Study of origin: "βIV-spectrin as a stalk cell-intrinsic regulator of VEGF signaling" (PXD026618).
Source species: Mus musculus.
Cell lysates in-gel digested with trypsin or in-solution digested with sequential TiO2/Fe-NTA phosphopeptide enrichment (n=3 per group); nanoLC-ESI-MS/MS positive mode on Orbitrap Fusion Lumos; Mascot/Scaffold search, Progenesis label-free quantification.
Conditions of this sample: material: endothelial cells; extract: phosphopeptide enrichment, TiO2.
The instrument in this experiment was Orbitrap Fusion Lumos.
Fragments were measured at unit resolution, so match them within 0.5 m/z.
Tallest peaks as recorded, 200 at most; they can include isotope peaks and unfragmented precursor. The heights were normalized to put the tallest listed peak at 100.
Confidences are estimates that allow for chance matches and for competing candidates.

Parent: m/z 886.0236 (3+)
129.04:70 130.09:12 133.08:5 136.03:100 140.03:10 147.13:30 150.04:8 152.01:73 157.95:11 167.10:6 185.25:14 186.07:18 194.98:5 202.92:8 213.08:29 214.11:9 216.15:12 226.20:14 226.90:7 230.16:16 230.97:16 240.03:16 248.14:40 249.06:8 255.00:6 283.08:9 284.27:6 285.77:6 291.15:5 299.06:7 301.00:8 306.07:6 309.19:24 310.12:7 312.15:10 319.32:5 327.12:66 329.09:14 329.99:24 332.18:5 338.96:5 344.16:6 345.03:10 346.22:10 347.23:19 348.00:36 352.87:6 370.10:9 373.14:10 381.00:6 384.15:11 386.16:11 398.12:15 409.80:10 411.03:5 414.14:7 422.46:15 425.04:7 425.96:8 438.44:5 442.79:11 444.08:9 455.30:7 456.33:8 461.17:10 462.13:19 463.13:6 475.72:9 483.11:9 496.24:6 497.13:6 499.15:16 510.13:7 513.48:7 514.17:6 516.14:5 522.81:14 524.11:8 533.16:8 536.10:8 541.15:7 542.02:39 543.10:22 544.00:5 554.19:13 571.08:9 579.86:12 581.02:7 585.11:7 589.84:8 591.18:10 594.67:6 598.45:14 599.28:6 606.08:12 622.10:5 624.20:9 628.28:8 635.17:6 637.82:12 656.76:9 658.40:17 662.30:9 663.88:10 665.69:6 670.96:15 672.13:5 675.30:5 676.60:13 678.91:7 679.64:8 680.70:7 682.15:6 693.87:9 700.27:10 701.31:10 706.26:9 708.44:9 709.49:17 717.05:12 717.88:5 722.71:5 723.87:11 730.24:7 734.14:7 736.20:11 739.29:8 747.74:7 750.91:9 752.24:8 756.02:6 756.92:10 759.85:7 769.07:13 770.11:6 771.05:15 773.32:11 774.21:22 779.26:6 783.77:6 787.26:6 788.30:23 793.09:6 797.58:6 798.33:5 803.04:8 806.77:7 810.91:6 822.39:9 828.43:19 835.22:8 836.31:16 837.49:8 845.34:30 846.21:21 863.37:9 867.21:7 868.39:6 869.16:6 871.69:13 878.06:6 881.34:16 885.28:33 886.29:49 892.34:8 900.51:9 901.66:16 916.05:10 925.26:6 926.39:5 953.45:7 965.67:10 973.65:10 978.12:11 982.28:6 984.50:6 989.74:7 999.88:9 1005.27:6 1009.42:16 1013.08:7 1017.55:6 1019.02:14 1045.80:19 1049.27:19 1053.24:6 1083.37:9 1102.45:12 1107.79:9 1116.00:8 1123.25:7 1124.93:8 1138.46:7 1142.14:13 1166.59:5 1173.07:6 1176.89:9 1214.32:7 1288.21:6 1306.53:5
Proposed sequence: ETNVS[Phospho]KEDTDQEEKAS[Phospho]NEDVTK [more likely than not] or ETNVSKEDT[Phospho]DQEEKAS[Phospho]NEDVTK [less likely]
Positional isomers that this scan does not fully resolve.
Taxon: Mus musculus
Fragment assignments, taking the likeliest candidate: y1-H2O at 129.04, y1 at 147.13, b2-H2O at 213.08, b2 at 230.97, y2 at 248.14, b3-H2O at 327.12, b3 at 345.03, y3 at 347.23, b4 or y11(3+) at 444.08, y4 at 462.13, y4+i at 463.13, b6 at 739.29, y8-H3PO4 at 845.34, b17-H3PO4(2+) at 984.50, y10-H3PO4 at 1102.45